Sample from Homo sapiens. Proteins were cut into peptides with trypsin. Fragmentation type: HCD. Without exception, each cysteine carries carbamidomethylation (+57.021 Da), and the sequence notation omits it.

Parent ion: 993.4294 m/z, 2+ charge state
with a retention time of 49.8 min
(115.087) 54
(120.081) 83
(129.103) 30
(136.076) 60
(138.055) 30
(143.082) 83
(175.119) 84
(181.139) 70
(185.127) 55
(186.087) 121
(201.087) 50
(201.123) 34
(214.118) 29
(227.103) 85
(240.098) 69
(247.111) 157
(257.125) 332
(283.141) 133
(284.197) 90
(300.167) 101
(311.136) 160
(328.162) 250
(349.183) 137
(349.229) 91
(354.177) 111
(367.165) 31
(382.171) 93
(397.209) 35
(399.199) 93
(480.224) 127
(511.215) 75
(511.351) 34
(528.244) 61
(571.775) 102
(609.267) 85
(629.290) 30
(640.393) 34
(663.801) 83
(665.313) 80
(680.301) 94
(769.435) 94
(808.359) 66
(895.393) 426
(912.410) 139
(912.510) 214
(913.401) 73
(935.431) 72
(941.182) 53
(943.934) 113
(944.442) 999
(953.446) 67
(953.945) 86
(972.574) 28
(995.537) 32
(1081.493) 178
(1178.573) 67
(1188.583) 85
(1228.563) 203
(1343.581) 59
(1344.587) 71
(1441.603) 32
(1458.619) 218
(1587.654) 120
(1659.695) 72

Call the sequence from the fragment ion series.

The precursor's neutral mass is 1984.844 Da, given m/z 993.4294 and charge 2+.

y fragments, read from the C-terminus, starting with one water and one proton (19.018):
y1 175.119: +156.101 = R
y3 349.183: +174.064 = perhaps S + S
y4 480.224: +131.041 = M
y5 609.267: +129.043 = E
y6 680.301: +71.034 = A
y7 808.359: +128.058 = Q
y8 895.393: +87.034 = S
y10 1081.493: +186.100 = a gap (could be S + V, in either order)
y11 1228.563: +147.070 = F
y12 1343.581: +115.018 = D
y13 1458.619: +115.038 = perhaps D
y14 1587.654: +129.035 = E
Taking the last y ion from MH+ leaves 398.20 = a stretch of undetermined residues

b series from the N-terminal end, starting value H+ (1.007):
b2 143.082: +142.075 = perhaps A + A
b3 257.125: +114.043 = N
b4 328.162: +71.037 = A
b5 399.199: +71.037 = A
b6 528.244: +129.045 = E

Reading, N- to C-terminus: {142.075}NAAE{115.038}DF{186.100}SQAEM{174.064}R (unresolved stretches are given as masses).

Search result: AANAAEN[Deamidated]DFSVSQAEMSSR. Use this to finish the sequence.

142.075 Da is AA, whose residues add up to 142.074.
115.038 Da is N[Deamidated], whose residues add up to 115.027.
186.100 Da is SV, whose residues add up to 186.100.
174.064 Da is SS, whose residues add up to 174.064.
Its calculated mass is 1984.843 Da, and the precursor gives 1984.844.

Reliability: confident, 99%
Ion assignments: {"y(1)": 175.12, "y(3)": 349.18, "y(4)": 480.22, "y(5)": 609.27, "y(6)": 680.30, "y(7)": 808.36, "y(8)": 895.39, "y(10)": 1081.49, "y(11)": 1228.56, "y(12)": 1343.58, "y(13)": 1458.62, "y(14)": 1587.65, "b(2)": 143.08, "b(3)": 257.13, "b(4)": 328.16, "b(5)": 399.20, "b(6)": 528.24, "y(13)-NH3": 1441.60, "b(3)-NH3": 240.10, "b(4)-NH3": 311.14, "b(5)-NH3": 382.17, "b(6)-NH3": 511.22, "a(2)": 115.09, "a(4)": 300.17, "internal AN": 186.09, "internal AE": 201.09, "Imm-F": 120.08, "y(12) iso1": 1344.59}